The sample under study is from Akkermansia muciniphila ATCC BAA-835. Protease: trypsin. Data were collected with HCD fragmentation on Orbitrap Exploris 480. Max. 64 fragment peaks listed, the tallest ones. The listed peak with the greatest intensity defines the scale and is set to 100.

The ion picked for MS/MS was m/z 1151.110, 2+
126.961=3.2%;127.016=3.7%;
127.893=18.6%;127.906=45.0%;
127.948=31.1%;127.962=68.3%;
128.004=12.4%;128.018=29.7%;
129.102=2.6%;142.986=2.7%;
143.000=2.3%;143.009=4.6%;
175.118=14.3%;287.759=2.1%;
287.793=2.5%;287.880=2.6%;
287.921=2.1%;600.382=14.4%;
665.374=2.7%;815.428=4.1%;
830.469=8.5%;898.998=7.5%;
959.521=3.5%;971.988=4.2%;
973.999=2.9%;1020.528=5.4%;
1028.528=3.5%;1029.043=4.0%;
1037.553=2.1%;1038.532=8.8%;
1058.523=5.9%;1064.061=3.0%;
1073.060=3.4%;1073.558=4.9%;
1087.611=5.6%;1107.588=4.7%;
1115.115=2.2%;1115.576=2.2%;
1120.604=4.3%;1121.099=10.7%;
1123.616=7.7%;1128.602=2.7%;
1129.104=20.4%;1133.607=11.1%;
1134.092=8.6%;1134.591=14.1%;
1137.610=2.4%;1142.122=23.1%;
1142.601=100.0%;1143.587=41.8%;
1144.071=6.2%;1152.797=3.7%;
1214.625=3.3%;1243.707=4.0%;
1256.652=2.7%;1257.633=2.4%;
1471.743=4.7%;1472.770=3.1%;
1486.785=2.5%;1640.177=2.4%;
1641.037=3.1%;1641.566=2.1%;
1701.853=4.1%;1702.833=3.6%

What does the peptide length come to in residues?
It has 19 residues.

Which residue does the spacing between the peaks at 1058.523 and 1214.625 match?
Observed difference: 156.102. Matching residue: arginine (R). Residue mass: 156.101.

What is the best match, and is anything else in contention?
KVQTTQENERKETELQIAR (prob. 0.99)

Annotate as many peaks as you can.
175.118: y1, 600.382: y5, 830.469: y7, 959.521: y8, 1087.611: y9, 1243.707: y10, 1486.785: y12, 815.428: b7, 1058.523: b9, 1214.625: b10, 1471.743: b12, 1701.853: b14, 971.988: b16++, 1028.528: b17++, 1064.061: b18++, 1142.122: prec-H2O++, 1142.601: prec-NH3++

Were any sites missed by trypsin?
n = 3; after K1, R10 and K11.

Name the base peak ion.
mz=1142.601; ion=prec-NH3++; description=the whole peptide after loss of ammonia